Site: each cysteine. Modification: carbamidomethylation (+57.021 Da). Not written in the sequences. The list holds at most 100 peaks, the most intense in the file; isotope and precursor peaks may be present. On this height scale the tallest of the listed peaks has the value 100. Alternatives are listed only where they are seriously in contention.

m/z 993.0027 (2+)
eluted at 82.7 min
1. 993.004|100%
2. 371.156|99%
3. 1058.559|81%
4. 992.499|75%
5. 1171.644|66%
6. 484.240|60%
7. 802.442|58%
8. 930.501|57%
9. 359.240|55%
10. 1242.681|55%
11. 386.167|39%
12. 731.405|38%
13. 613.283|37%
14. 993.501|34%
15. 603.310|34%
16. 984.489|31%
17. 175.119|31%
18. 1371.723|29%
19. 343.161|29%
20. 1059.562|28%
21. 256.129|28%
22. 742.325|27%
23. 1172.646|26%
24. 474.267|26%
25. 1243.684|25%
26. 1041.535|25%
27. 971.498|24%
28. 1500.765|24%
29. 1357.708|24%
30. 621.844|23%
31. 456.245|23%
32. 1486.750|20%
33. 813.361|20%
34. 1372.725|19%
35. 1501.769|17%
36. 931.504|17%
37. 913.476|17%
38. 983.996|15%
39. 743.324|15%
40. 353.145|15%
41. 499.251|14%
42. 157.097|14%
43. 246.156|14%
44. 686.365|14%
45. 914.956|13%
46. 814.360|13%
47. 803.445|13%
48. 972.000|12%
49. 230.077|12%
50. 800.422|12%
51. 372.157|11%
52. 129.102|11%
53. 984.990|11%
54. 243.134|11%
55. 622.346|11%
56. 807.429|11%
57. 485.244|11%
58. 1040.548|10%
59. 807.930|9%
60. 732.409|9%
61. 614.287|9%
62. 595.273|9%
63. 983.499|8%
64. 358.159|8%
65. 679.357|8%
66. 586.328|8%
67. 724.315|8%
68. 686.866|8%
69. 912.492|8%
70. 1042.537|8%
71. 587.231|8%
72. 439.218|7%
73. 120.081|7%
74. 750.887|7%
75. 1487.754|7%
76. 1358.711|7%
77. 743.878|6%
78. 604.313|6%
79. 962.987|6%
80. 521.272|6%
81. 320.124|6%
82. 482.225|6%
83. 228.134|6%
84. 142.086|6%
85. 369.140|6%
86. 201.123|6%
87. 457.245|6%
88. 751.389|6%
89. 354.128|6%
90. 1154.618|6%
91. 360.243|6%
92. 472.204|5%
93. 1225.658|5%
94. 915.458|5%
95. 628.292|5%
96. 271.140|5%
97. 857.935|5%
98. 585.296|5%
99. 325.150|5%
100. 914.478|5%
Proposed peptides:
1) (carb)-LNDLEDALQQAKEDLAR, probability 0.70
Measured neutral mass: 1983.991 Da
Annotation: 129.102 [a1]; 157.097 [b1]; 175.119 [y1]; 230.077 [int ND]; 243.134 [int LE]; 246.156 [y2]; 271.140 [b2]; 343.161 [int NDL]; 358.159 [int DLE]; 359.240 [y3]; 360.243 [y3 isotope]; 369.140 [b3-NH3]; 386.167 [b3]; 472.204 [int NDLE]; 474.267 [y4]; 482.225 [b4-NH3]; 499.251 [b4]; 521.272 [y9-NH3++]; 585.296 [y5-H2O]; 586.328 [y10++]; 603.310 [y5]; 604.313 [y5 isotope]; 621.844 [y11++]; 622.346 [y11++ isotope]; 628.292 [b5]; 679.357 [y12++]; 731.405 [y6]; 732.409 [y6 isotope]; 743.878 [y13++]; 800.422 [y14++]; 802.442 [y7]; 803.445 [y7 isotope]; 857.935 [y15++]; 912.492 [y8-H2O]; 913.476 [y8-NH3]; 914.478 [y8-NH3 isotope]; 914.956 [y16++]; 915.458 [y16++ isotope]; 930.501 [y8]; 931.504 [y8 isotope]; 983.996 [precursor-H2O++]; 984.489 [precursor-NH3++]; 984.990 [precursor-NH3++ isotope]; 993.004 [precursor++]; 993.501 [precursor++ isotope]; 1040.548 [y9-H2O]; 1041.535 [y9-NH3]; 1042.537 [y9-NH3 isotope]; 1058.559 [y9]; 1059.562 [y9 isotope]; 1154.618 [y10-NH3]; 1171.644 [y10]; 1172.646 [y10 isotope]; 1225.658 [y11-NH3]; 1242.681 [y11]; 1243.684 [y11 isotope]; 1357.708 [y12]; 1358.711 [y12 isotope]; 1486.750 [y13]; 1487.754 [y13 isotope]

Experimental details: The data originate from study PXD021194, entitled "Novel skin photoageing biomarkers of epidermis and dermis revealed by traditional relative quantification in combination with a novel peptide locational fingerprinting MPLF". Sampled organism(s): Homo sapiens. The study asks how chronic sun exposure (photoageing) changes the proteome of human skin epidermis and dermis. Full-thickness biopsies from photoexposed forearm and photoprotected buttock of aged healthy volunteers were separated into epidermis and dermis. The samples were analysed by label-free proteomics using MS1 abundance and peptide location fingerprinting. Sample details: material: skin epidermis. Proteolytic enzyme: trypsin. Mass spectrometer: Q Exactive. Fragmentation method: HCD.